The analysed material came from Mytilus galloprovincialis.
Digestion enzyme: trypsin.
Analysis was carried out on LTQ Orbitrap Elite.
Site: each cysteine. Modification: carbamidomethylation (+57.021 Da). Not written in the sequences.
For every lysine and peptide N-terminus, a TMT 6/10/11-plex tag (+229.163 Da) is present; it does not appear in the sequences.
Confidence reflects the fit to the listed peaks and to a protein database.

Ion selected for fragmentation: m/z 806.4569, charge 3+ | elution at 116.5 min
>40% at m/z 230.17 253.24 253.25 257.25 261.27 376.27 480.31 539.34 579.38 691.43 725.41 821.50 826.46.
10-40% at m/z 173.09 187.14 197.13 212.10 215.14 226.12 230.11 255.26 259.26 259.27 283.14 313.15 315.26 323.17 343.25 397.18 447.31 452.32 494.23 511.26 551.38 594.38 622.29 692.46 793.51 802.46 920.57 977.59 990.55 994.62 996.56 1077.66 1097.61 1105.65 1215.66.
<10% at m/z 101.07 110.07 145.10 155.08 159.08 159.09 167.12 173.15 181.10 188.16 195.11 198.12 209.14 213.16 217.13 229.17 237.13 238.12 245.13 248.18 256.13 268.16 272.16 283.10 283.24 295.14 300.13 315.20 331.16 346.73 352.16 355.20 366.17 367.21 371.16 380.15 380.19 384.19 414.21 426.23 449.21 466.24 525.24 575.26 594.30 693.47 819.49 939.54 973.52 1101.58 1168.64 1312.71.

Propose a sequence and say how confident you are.
1) LHVIEVGQPPQGNQPFAK	secure

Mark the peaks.
101.07: imm Q, 110.07: imm H, 167.12: int(PP-28), 195.11: int(PP), 198.12: int(QP-28), 209.14: int(HV-28), 213.16: int(VI), 217.13: int(PF-28), 226.12: int(QP), 230.17: intact tag, 237.13: int(HV), 245.13: int(PF), 283.14: int(GQP), 300.13: int(QGN), 315.26: a1, 323.17: int(QPP), 343.25: b1, 346.73: b4(2+), 376.27: y1, 380.19: int(GQPP), 397.18: int(PQGN), 447.31: y2, 452.32: a2, 480.31: b2, 494.23: int(PPQGN), 525.24: int(PQGNQ), 551.38: a3, 579.38: b3, 594.38: y3, 622.29: int(PPQGNQ), 691.43: y4, 692.46: b4, 793.51: a5, 802.46: y5-17, 819.49: y5, 821.50: b5, 920.57: b6, 973.52: y7-17, 977.59: b7, 990.55: y7, 1077.66: a8, 1101.58: y8-17, 1105.65: b8, 1215.66: y9, 1312.71: y10

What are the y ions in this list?
y1, y2, y3, y4, y5, y7, y9 and y10.

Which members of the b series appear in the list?
b1, b2, b3, b4, b5, b6, b7 and b8.

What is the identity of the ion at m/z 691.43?
m/z 691.43 is labelled y4, which refers to the last 4 residues (PFAK), charge 1+.